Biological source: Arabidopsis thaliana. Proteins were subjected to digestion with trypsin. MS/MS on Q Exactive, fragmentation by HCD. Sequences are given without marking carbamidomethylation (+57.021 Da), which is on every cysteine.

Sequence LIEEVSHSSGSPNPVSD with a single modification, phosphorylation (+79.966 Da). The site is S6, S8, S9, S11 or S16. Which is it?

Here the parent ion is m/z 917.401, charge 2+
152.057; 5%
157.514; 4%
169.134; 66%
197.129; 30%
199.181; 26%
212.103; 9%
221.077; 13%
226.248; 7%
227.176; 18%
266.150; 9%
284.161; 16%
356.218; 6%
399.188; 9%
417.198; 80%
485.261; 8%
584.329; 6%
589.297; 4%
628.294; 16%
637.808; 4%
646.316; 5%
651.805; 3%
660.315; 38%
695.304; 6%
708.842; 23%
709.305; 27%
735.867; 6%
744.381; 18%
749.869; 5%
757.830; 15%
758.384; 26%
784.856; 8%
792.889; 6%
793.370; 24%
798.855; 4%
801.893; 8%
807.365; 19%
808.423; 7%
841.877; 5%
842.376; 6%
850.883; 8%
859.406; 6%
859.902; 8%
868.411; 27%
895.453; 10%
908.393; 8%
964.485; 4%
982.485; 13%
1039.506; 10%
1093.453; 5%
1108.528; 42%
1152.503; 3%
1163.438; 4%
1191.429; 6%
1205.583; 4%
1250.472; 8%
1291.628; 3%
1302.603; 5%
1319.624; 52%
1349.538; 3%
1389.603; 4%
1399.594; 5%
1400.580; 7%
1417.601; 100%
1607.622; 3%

Position of the modification: S11. Written out: LIEEVSHSSGS(ph)PNPVSD. Agreement with b9 at 982.485 and b10 at 1039.506 is found for S11 but not for S9. When tested against b8 at 895.453, b9 at 982.485 and b10 at 1039.506, the placement at S11 holds and the placement at S8 does not. The assignment to S11 agrees with b8 at 895.453, b9 at 982.485 and b10 at 1039.506, while the assignment to S6 does not.

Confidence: 0.99
Annotated peaks:
ion	m/z
int PV-28	169.134
int PV	197.129
a2	199.181
int PN	212.103
y2	221.077
b2	227.176
int PVS-18	266.150
int PVS	284.161
b3	356.218
y4-18	399.188
y4	417.198
b4	485.261
b5	584.329
y6	628.294
b13-98^2+	660.315
b14-98^2+	708.842
b13^2+	709.305
b14^2+	757.830
b15-17^2+	798.855
b16-98^2+	801.893
b15^2+	807.365
b7	808.423
b16-18^2+	841.877
b16-18^2+ iso1	842.376
b16^2+	850.883
parent-98^2+	868.411
b8	895.453
parent-18^2+	908.393
b9	982.485
b10	1039.506
b11-98	1108.528
y12-98	1152.503
y11	1163.438
b12-98	1205.583
y12	1250.472
b13-98	1319.624
y13	1349.538
a13	1389.603
b13-18	1399.594
b13-17	1400.580
b13	1417.601
y15	1607.622